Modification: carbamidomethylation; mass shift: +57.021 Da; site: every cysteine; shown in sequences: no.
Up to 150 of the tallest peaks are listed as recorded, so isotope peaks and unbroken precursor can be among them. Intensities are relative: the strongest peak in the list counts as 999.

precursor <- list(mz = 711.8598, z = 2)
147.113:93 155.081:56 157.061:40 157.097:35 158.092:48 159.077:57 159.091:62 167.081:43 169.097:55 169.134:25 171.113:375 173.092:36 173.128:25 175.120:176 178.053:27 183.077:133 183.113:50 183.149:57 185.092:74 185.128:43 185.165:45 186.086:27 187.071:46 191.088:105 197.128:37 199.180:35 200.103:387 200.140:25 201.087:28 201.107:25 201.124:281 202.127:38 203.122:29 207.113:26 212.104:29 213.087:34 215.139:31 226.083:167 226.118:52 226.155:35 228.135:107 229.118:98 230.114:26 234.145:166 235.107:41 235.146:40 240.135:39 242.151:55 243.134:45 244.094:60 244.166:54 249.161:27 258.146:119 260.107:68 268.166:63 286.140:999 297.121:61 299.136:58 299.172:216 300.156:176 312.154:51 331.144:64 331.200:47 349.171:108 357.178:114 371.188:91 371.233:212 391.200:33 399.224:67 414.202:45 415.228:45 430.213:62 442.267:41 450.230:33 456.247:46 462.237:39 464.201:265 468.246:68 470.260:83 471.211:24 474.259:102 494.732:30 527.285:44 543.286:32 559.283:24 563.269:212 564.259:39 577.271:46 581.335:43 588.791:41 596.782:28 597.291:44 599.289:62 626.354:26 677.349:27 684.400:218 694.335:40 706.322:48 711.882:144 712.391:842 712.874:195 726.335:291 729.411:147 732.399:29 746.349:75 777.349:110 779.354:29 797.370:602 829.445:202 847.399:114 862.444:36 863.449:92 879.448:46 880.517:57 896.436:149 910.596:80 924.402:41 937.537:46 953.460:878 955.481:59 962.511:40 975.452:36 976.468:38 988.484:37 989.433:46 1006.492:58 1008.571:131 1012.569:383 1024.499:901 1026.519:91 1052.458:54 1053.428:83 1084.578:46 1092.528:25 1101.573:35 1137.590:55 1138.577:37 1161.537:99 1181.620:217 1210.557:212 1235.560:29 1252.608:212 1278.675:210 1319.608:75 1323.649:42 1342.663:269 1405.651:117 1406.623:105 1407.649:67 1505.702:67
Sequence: VADIAGVAYVDDSK
Confidence in the match: 0.99
Alternatives: nothing close
PTMs: none
Molecular formula: C62H99N15O23
Error: +0.9 ppm
Bonds covered: 13 of 13
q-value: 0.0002
Source protein: UDP-N-acetylmuramoylalanine--D-glutamate ligase (murD, A0ABY3Z8A0)
Taxon: Streptomyces rimosus
Observed mass: 1421.705 Da
Order taken from the database: none
Explained peaks: 147.113 y1+ +K; 234.145 y2+ +S; 349.171 y3+ +D; 464.201 y4+ +D; 563.269 y5+ +V; 726.335 y6+ +Y; 797.370 y7+ +A; 896.436 y8+ +V; 953.460 y9+ +G; 1024.499 y10+ +A; 1137.590 y11+ +I; 1252.608 y12+ +D; 1323.649 y13+ +A; 171.113 b2+ +VA; 286.140 b3+ +D; 399.224 b4+ +I; 470.260 b5+ +A; 527.285 b6+ +G; 626.354 b7+ +V; 779.354 y7-H2O+; 1006.492 y10-H2O+; 258.146 a3+; 371.233 a4+; 442.267 a5+; 157.097 internal GV; 159.077 internal AD-CO; 185.128 internal IA; 187.071 internal AD; 201.124 internal DI-CO; 207.113 internal AY-CO; 228.135 internal AGV; 229.118 internal DI; 235.107 internal AY; 242.151 internal IAG; 299.172 internal AGVA; 300.156 internal ADI; 357.178 internal DIAG; 391.200 internal GVAY; 202.127 internal DI-CO 13C; 235.146 y2+ 13C

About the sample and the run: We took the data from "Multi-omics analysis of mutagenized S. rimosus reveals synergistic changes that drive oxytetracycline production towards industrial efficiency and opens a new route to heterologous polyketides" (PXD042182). The specimen is from Streptomyces rimosus subsp. rimosus. Sample details: material: cells. Digested with trypsin. The spectra were recorded on Q Exactive HF. The software merged each recognised isotope cluster into one peak at charge 1.